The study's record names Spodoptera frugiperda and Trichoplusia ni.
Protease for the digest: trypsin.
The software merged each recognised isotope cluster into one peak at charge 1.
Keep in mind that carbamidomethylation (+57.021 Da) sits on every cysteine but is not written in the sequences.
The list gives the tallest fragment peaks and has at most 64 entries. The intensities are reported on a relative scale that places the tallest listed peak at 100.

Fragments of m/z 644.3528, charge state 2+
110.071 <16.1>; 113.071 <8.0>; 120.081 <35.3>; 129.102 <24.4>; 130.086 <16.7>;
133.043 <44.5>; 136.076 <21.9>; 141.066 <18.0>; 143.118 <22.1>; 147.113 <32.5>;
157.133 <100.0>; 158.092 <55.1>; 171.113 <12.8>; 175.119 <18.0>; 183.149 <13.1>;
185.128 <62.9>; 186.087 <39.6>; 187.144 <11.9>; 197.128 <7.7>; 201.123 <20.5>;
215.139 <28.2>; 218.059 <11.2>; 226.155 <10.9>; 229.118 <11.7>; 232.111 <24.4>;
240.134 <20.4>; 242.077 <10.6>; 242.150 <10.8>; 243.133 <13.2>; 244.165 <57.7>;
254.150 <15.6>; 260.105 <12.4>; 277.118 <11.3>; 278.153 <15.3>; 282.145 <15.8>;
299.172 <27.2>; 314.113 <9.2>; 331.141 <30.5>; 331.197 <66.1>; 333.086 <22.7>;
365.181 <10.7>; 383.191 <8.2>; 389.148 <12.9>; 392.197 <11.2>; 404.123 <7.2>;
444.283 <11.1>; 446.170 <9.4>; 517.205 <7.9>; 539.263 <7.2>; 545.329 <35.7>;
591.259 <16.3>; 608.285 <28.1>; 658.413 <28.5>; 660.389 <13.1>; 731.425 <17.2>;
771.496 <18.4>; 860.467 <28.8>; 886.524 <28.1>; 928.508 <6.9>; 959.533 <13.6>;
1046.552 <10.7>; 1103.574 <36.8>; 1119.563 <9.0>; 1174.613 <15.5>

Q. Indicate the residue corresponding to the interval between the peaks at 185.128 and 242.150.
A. The step is 57.022; glycine (G) has residue mass 57.021 and matches it.

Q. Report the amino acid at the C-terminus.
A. K (lysine).

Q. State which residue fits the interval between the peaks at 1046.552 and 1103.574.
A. The match is glycine (G): gap 57.022, residue mass 57.021.

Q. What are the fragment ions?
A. 147.113: y1, 244.165: y2, 331.197: y3, 444.283: y4, 545.329: y5, 658.413: y6, 771.496: y7, 886.524: y8, 1046.552: y9, 1103.574: y10, 1174.613: y11, 185.128: b2, 242.150: b3, 517.205: b5, 129.102: y1-H2O, 130.086: y1-NH3, 226.155: y2-H2O, 157.133: a2, 333.086: int GCD, 389.148: int CDL, 404.123: int AGCD, 446.170: int GCDL, 133.043: immonium C(cam)

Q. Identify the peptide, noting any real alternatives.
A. LAGCDLLTISPK
How sure: firm

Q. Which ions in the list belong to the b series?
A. b2, b3 and b5.

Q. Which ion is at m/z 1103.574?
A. m/z 1103.574 is assigned as y10, that is, the last 10 residues (GCDLLTISPK), charge 1+.

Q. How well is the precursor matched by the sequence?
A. The calculated m/z equals 644.3525; accordingly, the error equals +0.5 ppm.